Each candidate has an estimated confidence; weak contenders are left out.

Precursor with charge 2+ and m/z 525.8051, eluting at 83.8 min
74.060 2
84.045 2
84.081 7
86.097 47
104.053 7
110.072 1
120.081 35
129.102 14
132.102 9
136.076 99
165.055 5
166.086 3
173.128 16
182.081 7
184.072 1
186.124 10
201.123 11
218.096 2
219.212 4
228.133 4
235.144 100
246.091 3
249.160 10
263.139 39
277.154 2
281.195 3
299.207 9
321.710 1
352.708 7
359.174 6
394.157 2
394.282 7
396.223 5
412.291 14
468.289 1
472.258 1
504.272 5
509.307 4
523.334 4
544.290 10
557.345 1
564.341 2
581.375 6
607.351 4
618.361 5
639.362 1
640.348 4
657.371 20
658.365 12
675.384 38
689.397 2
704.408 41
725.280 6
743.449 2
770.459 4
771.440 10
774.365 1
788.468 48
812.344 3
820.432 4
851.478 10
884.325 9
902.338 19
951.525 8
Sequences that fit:
#1 VYIGKLNMI | 99%
Chemical formula: C49H83N11O12S
Species: Homo sapiens
Measured neutral mass: 1049.596 Da
Stretches of unproven order: K5-N7
Labelled peaks:
74.060 2 unassigned
84.045 2 unassigned
84.081 7 immonium K-NH3
86.097 47 immonium L/I
104.053 7 immonium M
110.072 1 unassigned
120.081 35 unassigned
129.102 14 unassigned
132.102 9 y1
136.076 99 immonium Y
165.055 5 unassigned
166.086 3 unassigned
173.128 16 unassigned
182.081 7 unassigned
184.072 1 unassigned
186.124 10 GK internal
201.123 11 unassigned
218.096 2 NM-CO internal
219.212 4 unassigned
228.133 4 LN internal
235.144 100 a2
246.091 3 NM internal
249.160 10 YI-CO internal
263.139 39 b2
277.154 2 YI internal
281.195 3 unassigned
299.207 9 IGK internal
321.710 1 unassigned
352.708 7 unassigned
359.174 6 y3-H2O
394.157 2 unassigned
394.282 7 unassigned
396.223 5 unassigned
412.291 14 IGKL internal
468.289 1 unassigned
472.258 1 y4-H2O
504.272 5 unassigned
509.307 4 unassigned
523.334 4 unassigned
544.290 10 unassigned
557.345 1 unassigned
564.341 2 unassigned
581.375 6 unassigned
607.351 4 unassigned
618.361 5 y5
639.362 1 unassigned
640.348 4 unassigned
657.371 20 unassigned
658.365 12 y6-NH3
675.384 38 y6
689.397 2 unassigned
704.408 41 unassigned
725.280 6 unassigned
743.449 2 unassigned
770.459 4 b7-H2O
771.440 10 b7-NH3
774.365 1 unassigned
788.468 48 b7
812.344 3 unassigned
820.432 4 unassigned
851.478 10 unassigned
884.325 9 unassigned
902.338 19 unassigned
951.525 8 y8

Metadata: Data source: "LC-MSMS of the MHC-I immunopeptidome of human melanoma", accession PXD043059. Sample from Homo sapiens. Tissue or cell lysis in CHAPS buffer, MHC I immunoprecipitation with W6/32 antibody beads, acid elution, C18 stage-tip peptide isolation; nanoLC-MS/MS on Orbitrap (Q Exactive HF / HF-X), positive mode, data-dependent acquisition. Sample details: extract: MHC class I immunoprecipitated peptides. The peptides were analyzed without enzymatic digestion.